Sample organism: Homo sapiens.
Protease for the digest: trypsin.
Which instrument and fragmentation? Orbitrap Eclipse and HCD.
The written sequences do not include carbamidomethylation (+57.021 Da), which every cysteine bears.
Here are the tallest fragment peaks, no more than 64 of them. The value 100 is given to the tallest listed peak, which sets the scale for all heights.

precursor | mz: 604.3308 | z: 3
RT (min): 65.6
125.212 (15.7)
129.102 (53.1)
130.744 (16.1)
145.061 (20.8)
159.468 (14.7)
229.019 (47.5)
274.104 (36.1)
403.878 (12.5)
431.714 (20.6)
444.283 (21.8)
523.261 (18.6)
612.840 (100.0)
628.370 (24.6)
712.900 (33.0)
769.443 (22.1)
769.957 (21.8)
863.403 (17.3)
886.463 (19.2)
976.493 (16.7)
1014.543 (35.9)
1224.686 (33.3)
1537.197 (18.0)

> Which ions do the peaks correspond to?
444.28 y4
628.37 y6 +PS
886.46 y8 +EE
1014.54 y9 +K
1224.69 y11 +PI
612.84 y11++
712.90 y13++ +SL
769.44 y14++ +I
145.06 b2 +SG
274.10 b3 +E
129.10 y1-H2O

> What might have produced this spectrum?
SGEISLPIKEEPSPISK (0.99)

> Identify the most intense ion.
Peak at m/z 612.840, assigned y11++: the last 11 residues (PIKEEPSPISK), charge 2+.

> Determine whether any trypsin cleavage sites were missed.
Missed cleavages: 1; C-terminal to K9.